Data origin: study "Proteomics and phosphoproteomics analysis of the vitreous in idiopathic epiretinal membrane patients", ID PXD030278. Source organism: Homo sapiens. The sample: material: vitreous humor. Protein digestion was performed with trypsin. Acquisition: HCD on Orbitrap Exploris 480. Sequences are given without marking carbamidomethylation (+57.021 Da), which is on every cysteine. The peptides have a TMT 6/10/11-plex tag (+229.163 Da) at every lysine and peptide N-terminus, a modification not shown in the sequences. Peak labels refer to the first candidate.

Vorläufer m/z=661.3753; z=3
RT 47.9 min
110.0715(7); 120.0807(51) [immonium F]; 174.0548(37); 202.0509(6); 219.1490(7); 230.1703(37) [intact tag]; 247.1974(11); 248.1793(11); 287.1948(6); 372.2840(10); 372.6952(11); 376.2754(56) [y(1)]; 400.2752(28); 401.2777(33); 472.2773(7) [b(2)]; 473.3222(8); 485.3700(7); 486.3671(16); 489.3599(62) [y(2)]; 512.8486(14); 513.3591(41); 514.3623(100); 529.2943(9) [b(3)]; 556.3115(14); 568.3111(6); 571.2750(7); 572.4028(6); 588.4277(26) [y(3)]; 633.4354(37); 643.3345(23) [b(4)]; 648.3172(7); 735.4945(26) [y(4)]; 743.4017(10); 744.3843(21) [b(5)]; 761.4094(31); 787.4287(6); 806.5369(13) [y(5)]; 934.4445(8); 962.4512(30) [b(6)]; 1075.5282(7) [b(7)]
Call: NQGNTW(diox)LTAFVLK [90%]
PTMs: dioxidation on W6
Elemental formula: C85[13C]8H146N20[15N]2O25
Precursor error: +0.1 ppm
Matched intensity: 43%
Bond coverage: 11 of 12
Stretches of unproven order: N1-Q2